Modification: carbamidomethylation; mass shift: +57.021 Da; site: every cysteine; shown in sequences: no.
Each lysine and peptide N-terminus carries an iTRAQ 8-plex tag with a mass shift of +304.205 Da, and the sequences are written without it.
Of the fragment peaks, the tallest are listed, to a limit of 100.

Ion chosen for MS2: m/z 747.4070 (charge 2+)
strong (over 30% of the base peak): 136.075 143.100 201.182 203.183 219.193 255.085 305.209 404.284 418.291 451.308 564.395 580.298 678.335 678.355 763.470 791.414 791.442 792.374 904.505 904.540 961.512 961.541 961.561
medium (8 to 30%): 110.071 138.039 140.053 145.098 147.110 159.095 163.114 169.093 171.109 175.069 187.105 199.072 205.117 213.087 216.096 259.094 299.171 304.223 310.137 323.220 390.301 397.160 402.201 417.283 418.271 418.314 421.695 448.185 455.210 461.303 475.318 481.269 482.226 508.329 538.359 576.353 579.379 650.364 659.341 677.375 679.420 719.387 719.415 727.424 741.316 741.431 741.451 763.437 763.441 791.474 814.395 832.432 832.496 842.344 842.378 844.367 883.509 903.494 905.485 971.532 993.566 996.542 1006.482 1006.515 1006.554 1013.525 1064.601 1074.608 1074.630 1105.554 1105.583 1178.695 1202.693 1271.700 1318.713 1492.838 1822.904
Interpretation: VGCGIIGLQSSV
Chance of being right: 99%
PTMs: only the fixed ones
Molecular formula: C57[13C]7H112N17[15N]O20S
Monoisotopic mass: 1492.8226 Da
Intensity explained: 17%
Neutral mass: 1492.799 Da
Stretches of unproven order: C3-G4, S11-V12
Fragment assignments: 187.105: y2-H2O, 205.117: y2, 402.201: y4-H2O, 404.284: b1, 461.303: b2, 650.364: a4, 678.355: b4, 763.441: a5, 791.442: b5, 904.540: b6, 961.541: b7, 1074.630: b8, 1202.693: b9, 1271.700: b10-H2O

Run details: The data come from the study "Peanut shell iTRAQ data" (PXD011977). The sample was prepared from Arachis hypogaea. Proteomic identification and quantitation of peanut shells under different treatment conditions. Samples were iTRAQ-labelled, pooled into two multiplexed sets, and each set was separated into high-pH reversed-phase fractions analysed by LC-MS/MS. Recorded for this sample: run type: fraction series; material: shell; extract: high-pH reversed-phase peptide fraction; itraq channels: mixed treatment conditions. The protease used was trypsin. Instrument | TripleTOF 5600.